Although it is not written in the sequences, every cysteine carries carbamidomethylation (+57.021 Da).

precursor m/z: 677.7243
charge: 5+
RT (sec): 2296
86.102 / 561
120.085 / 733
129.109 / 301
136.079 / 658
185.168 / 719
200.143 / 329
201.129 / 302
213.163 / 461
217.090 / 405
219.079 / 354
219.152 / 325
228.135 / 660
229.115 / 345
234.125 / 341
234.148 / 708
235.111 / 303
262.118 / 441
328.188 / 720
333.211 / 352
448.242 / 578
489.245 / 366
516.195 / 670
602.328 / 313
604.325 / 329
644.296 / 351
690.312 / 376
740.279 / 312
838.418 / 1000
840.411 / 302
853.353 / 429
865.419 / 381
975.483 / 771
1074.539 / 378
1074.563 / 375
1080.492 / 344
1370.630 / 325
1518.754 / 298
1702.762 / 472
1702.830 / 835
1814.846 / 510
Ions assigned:
- y2 +SK, 234.15
- y3 +V, 333.21
- y4 +D, 448.24
- y6 +GV, 604.33
- y8 +SF, 838.42
- y9 +H, 975.48
- y10 +V, 1074.56
- y14, 1518.75
- y16 +PS, 1702.83
- b2 +VI, 213.16
- b3 +D, 328.19
- b7, 690.31
- b10 +YLN, 1080.49
- y17-NH3, 1814.85
- a2, 185.17
- int. MS, 219.08
- int. LN, 228.14
- int. NF-CO, 234.13
- int. NF, 262.12
- int. NLNF, 489.25
- int. PSSED, 516.20
Plausible peptides:
1. VIDMSSGYLNLNFVEPSSEDIVHSFGVDVSK	0.90
Elemental formula: C150H230N36O51S
Theoretical neutral mass: 3383.6231 Da
Precursor error: -11.2 ppm
Bonds covered: 13 of 30
Order not fixed by the main ion series: V1-I2, M4-G7, Y8-N10, L11-E15, P16-S17, S18-I21, S24-F25, G26-V27, S30-K31

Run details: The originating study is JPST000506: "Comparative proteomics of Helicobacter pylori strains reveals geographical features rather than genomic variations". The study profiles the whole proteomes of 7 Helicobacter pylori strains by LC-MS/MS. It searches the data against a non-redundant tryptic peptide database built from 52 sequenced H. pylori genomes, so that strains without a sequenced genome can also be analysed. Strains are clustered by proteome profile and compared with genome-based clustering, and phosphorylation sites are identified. Sample conditions: organism: Helicobacter pylori. Digestion protease: trypsin.